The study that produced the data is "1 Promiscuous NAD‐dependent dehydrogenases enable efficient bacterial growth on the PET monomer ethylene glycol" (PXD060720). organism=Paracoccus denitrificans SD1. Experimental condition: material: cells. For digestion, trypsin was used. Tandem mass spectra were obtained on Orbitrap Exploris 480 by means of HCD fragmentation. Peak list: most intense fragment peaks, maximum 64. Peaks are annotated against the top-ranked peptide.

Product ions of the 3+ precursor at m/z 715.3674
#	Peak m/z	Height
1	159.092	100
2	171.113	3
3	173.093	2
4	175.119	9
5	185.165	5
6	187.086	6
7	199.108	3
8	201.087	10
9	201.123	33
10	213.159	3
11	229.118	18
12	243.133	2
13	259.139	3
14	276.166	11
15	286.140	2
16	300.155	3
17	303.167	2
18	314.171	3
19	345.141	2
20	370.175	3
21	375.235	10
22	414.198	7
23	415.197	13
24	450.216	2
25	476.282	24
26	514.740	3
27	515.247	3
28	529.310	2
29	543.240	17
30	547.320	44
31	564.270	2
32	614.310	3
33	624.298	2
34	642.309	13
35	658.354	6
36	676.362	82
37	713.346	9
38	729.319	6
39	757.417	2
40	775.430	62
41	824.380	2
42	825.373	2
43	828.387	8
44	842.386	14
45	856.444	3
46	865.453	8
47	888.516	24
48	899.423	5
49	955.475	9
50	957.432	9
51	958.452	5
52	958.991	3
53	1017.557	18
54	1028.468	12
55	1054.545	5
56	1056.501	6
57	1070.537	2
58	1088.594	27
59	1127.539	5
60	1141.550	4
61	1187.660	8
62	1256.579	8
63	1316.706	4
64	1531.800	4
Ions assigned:
175.119  y1 +R
276.166  y2 +T
375.235  y3 +V
476.282  y4 +T
547.320  y5 +A
676.362  y6 +E
775.430  y7 +V
888.516  y8 +L
1017.557  y9 +E
1088.594  y10 +A
1187.660  y11 +V
1316.706  y12 +E
1531.800  y14 +SQ
865.453  y16 2+ +PT
229.118  b2 +DI
415.197  b3 +W
828.387  b7
957.432  b8 +E
1056.501  b9 +V
1127.539  b10 +A
1256.579  b11 +E
259.139  y2-NH3
529.310  y5-H2O
658.354  y6-H2O
757.417  y7-H2O
856.444  y16-H2O 2+
201.123  a2
171.113  internal-VA
173.093  internal-AT
185.165  internal-LV-CO
199.108  internal-PT
201.087  internal-AE
213.159  internal-LV
243.133  internal-EL
286.140  internal-PTS
300.155  internal-EVA
314.171  internal-AEL
345.141  internal-SQE
414.198  internal-PTSQ
543.240  internal-PTSQE
642.309  internal-PTSQEV
159.092  immonium W
Best match: DIWPTSQEVAELVEATVTR - firm
Formula: C94H150N24O33
Theoretical neutral mass: 2143.0797 Da
Precursor mass error: +0.3 ppm
Share of listed intensity explained: 86%
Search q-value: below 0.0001
Taxon: Paracoccus denitrificans
Precursor neutral mass: 2143.080 Da
Residues whose order the peaks leave open: D1-I2, P4-T5, S6-Q7